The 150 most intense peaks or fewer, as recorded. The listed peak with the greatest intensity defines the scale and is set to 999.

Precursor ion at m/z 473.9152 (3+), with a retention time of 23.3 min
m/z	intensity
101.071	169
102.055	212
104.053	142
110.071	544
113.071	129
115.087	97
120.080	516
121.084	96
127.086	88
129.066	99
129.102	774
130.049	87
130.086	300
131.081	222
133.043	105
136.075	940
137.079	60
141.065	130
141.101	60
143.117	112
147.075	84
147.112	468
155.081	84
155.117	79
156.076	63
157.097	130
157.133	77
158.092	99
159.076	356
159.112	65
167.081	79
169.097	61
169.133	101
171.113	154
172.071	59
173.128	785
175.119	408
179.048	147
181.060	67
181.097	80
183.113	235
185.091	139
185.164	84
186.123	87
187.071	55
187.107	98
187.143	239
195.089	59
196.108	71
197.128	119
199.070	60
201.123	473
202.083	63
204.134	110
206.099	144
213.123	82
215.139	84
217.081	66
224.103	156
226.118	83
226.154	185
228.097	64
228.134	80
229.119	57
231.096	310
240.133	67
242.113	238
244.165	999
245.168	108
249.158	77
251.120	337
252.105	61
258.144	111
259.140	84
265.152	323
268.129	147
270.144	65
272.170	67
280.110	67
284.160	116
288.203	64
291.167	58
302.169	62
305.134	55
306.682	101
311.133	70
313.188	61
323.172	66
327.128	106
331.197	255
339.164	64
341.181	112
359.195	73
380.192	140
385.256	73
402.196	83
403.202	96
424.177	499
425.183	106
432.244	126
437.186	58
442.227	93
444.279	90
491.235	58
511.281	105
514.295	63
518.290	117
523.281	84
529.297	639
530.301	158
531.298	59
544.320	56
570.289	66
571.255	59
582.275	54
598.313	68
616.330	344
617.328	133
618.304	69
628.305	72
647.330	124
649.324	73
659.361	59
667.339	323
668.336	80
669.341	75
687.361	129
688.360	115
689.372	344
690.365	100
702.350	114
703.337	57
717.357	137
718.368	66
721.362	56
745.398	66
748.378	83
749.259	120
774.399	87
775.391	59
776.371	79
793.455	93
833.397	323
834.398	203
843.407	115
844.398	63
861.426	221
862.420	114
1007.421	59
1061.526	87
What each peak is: y1 +K (147.112) | y2 +P (244.165) | y3 +S (331.197) | y4 +T (432.244) | y5 +P (529.297) | y5++ (265.152) | y6 +S (616.330) | y7 +A (687.361) | y8 +S (774.399) | y9 +S (861.426) | b2 +GT (159.076) | b4 +TV (359.195) | y1-H2O (129.102) | y1-NH3 (130.086) | y2-H2O (226.154) | y3-H2O (313.188) | y3-H2O++ (157.097) | y5-H2O (511.281) | y6-H2O (598.313) | y9-NH3 (844.398) | b2-H2O (141.065) | b3-H2O (242.113) | b4-H2O (341.181) | b5-H2O (442.227) | a2 (131.081) | internal TTV-H2O (284.160) | internal TTV (302.169) | y2 iso1 (245.168) | y5 iso1 (530.301) | y6 iso1 (617.328) | y7 iso1 (688.360)
Match: GTTVTVSSASPTSPK [0.99]
Molecular formula: C59H102N16O24; Precursor mass error: -1.1 ppm; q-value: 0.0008; Protein: Immunoglobulin alpha-2 heavy chain (P0DOX2); Protein positions: 108-122; Organism: Homo sapiens; Measured neutral mass: 1418.724 Da; Residues whose order the peaks leave open: G1-T2, T3-V4, T5-V6

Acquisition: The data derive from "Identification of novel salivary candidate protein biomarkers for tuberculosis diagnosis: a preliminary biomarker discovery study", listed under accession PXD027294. Sample from Homo sapiens. The sample: material: saliva. The protease used was trypsin. Fragmentation by HCD; spectra measured on Q Exactive.